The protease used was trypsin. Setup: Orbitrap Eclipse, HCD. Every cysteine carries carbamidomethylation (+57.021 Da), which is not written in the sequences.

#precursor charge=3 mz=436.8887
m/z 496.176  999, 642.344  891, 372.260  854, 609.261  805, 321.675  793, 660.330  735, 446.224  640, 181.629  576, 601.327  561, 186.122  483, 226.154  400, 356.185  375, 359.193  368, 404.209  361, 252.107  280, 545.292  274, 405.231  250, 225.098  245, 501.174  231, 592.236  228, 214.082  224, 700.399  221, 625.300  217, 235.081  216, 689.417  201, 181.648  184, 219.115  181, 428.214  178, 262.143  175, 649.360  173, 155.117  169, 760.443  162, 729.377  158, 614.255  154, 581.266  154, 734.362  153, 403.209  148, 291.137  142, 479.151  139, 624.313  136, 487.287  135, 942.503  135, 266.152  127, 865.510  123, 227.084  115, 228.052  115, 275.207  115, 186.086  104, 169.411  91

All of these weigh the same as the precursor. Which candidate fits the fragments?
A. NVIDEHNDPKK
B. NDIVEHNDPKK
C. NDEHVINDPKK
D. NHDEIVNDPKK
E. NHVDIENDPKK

D, peptide NHDEIVNDPKK.

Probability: 99%
Fragment annotation: y2 at 275.207 | y3 at 372.260 | y4 at 487.287 | y5 at 601.327 | y6 at 700.399 | b2 at 252.107 | b4 at 496.176 | b5 at 609.261 | b2-NH3 at 235.081 | b4-NH3 at 479.151 | b5-NH3 at 592.236 | a5 at 581.266
Further peaks fit a co-eluting peptide: GSSPVSPDK (2+), giving y3 at 359.193 | b5 at 428.214 | y4 at 446.224 | y5 at 545.292 | y6 at 642.344 | y7 at 729.377